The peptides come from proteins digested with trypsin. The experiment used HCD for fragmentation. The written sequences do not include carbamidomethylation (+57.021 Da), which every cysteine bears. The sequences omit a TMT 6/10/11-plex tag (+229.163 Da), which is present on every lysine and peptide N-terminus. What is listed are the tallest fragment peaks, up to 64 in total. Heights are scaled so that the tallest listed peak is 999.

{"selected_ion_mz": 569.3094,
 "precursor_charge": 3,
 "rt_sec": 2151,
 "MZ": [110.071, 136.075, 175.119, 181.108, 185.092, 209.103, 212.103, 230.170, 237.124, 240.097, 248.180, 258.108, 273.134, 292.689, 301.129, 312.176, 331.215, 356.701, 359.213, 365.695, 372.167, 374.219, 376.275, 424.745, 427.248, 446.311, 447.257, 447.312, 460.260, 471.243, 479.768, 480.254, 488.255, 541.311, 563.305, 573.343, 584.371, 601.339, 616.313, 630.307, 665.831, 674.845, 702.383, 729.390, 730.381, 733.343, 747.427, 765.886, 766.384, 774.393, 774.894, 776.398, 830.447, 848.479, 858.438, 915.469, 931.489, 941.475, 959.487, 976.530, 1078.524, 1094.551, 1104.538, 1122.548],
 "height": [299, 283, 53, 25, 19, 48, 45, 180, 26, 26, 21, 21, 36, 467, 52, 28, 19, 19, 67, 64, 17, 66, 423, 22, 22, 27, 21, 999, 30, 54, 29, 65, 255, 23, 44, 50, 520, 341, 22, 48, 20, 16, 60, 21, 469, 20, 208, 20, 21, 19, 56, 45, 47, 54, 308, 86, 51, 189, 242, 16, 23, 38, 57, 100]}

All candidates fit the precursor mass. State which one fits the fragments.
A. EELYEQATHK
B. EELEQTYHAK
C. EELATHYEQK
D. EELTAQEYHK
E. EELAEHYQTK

B, namely EELEQTYHAK. b and y ion matches: 5 for A, 16 for B, 5 for C, 6 for D and 5 for E.

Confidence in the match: 0.99
Annotation: 447.312 [y2]; 584.371 [y3]; 730.381 [b4]; 292.689 [y3 2+]; 376.275 [y1]; 601.339 [b3]; 858.438 [b5]; 110.071 [imm H]; 136.075 [imm Y]; 488.255 [b2]; 959.487 [b6]; 941.475 [b6-H2O]; 230.170 [intact tag]; 1122.548 [b7]; 359.213 [b1]; 374.219 [y4 2+]; 702.383 [a4]; 1104.538 [b7-H2O]; 848.479 [y5]; 301.129 [int(YH)]; 931.489 [a6]; 573.343 [a3]; 630.307 [b8 2+]; 209.103 [int(HA)]; 830.447 [a5]; 563.305 [precursor-H2O 3+]; 1094.551 [a7]; 273.134 [int(YH-CO)]; 460.260 [a2]; 479.768 [y6-H2O 2+]; 240.097 [int(EQ-H2O)]; 181.108 [int(HA-CO)]; 424.745 [y5 2+]; 258.108 [int(EQ)]; 665.831 [b9 2+]; 331.215 [a1]; 372.167 [int(YHA)]